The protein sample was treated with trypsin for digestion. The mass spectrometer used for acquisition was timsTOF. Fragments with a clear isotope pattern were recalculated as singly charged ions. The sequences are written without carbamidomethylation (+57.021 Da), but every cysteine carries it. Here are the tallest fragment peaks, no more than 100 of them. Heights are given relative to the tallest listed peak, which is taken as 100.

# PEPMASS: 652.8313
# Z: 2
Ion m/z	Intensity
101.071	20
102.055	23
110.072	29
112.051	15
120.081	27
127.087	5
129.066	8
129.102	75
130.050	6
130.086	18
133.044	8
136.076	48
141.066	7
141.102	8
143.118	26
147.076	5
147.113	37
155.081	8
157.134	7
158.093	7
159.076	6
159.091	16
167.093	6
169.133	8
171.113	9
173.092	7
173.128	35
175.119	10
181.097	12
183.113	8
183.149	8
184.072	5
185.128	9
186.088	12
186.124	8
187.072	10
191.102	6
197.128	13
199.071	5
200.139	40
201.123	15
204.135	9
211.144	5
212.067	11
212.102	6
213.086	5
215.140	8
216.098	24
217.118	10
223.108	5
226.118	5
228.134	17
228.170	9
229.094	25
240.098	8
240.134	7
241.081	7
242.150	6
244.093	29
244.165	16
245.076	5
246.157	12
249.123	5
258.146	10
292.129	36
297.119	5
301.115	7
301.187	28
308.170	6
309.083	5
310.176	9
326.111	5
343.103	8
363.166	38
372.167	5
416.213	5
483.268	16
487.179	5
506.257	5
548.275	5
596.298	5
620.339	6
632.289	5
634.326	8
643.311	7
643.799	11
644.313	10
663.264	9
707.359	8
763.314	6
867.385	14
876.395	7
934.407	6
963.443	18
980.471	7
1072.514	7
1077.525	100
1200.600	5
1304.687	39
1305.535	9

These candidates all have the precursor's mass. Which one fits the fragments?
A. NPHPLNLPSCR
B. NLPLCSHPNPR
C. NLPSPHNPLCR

Candidate B, NLPLCSHPNPR. The b and y ions that match come to 2 for A, 7 for B and 4 for C.

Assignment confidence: high, 99%
Assignments: immonium H at 110.072, immonium C(cam) at 133.044, y1-NH3+ at 158.093, y1+ at 175.119, a2+ at 200.139, b2+ at 228.134, y4+ at 483.268, prec-NH3++ at 644.313, y6+ at 707.359, y7+ at 867.385, y8-NH3+ at 963.443, y8+ at 980.471, y9+ at 1077.525